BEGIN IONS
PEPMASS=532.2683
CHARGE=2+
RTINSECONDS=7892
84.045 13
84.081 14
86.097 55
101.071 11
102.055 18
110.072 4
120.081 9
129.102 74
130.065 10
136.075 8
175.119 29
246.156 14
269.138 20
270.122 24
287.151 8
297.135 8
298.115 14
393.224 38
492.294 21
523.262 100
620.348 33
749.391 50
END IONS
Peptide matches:
1. QWEQVFAR	high, 99%
Modifications: none; Theoretical neutral mass: 1062.5247 Da; Error: -2.5 ppm; Matched intensity: 64%; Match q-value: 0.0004; Protein match: D-2-hydroxyglutarate dehydrogenase (ydiJ, Q88EH0); Protein's organism: Pseudomonas putida; Order not fixed by the main ion series: Q1-W2
Peak identities:
y1	175.12
y2	246.16
y3	393.22
y4	492.29
y5	620.35
y6	749.39
b2-H2O	297.14
b2-NH3	298.12
a1	101.07
a2	287.15
precursor-H2O++	523.26
imm E-H2O	84.05
imm E	102.06
imm F	120.08

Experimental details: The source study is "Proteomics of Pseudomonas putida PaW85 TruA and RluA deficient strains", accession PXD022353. Species sampled: Pseudomonas putida KT2440. Conditions of this sample: strain: PaW85 (KT2440 isogenic); material: whole cells; genotype: truA deletion; medium: M9 glucose + casamino acids; time: mid-log phase. The protease used was trypsin. The instrument was LTQ Orbitrap XL.